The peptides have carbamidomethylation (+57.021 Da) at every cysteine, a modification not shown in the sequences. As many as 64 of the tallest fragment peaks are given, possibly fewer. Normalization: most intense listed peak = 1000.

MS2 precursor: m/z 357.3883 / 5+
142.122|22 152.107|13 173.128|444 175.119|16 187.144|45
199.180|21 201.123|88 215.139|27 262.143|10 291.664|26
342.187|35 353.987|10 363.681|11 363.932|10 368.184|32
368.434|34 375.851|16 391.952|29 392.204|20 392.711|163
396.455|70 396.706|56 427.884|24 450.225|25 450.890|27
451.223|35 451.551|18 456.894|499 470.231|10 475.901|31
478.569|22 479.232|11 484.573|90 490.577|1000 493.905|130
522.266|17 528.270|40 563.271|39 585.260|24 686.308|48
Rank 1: SLLTSRPEDTTHNRR
Probability: 0.99
Modifications: none
Elemental formula: C72H123N27O26
Precursor error: -4.6 ppm
Share of listed intensity explained: 77%
Observed mass: 1781.905 Da
Peak annotations:
490.577 y(12)^3
456.894 y(11)^3
173.128 a(2)
392.711 y(6)^2
201.123 b(2)
187.144 int LT-CO
528.270 y(13)^3
563.271 y(9)^2
342.187 y(5)^2
215.139 int LT
291.664 y(4)^2
450.225 y(7)^2
427.884 y(10)^3
375.851 y(9)^3
175.119 y(1)
470.231 int SRPE
353.987 parent-NH3^5
262.143 y(6)^3

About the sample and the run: The sample is from Homo sapiens. The sample was digested using trypsin. The data were collected using HCD fragmentation.